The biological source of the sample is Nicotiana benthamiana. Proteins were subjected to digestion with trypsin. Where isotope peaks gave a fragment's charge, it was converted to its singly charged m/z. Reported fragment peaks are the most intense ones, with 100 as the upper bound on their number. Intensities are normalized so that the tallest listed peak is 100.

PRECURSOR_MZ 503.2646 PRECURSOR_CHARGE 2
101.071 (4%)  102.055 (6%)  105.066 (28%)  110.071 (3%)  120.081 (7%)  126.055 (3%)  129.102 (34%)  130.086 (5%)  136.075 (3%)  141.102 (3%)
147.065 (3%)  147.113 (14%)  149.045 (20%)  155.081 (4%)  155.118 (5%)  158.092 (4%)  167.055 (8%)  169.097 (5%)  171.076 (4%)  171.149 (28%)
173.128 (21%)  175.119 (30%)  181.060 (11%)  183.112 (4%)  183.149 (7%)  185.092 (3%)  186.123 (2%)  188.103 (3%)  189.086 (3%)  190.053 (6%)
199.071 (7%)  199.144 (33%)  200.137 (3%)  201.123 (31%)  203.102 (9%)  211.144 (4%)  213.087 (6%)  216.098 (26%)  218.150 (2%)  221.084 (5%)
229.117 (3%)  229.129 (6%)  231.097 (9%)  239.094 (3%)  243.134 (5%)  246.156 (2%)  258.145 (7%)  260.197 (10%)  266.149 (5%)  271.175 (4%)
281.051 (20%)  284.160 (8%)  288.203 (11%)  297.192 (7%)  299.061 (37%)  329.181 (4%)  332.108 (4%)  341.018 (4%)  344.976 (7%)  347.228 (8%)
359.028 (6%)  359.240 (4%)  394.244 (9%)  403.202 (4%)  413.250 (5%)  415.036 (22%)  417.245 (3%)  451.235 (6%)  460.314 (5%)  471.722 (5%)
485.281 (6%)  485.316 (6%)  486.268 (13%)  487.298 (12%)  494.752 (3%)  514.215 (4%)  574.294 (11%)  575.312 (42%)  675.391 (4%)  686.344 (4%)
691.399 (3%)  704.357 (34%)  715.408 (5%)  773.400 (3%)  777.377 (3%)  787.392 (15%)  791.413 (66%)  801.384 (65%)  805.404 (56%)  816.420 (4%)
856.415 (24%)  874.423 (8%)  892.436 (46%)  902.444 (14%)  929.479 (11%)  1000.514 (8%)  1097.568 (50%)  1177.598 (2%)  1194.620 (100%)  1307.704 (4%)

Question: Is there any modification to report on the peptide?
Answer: No, none to report.

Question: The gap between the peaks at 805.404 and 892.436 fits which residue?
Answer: The difference is 87.032, which corresponds to serine (S), residue mass 87.032.

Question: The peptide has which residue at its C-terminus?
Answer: Arginine, i.e. R.

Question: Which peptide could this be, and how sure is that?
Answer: {"LSTEASELR": "99%"}

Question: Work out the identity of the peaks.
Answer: y1 175.119; y2 288.203; y3 417.245; y5 575.312; y6 704.357; y7 805.404; y7^2+ 403.202; y8 892.436; b2 201.123; y1-NH3 158.092; y2-NH3 271.175; y4-H2O 486.268; y6-H2O 686.344; y7-H2O 787.392; y8-H2O 874.423; b2-H2O 183.112; b3-H2O 284.160; a2 173.128; prec-NH3^2+ 494.752; Imm-E 102.055

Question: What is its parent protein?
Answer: Nuclear-pore anchor (LOC104243124, A0A1U7XX72, Nicotiana sylvestris), residues 112 to 120 (shared; other genes: 4).

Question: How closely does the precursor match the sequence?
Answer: Error in ppm: +0.8 (calculated m/z 503.2642).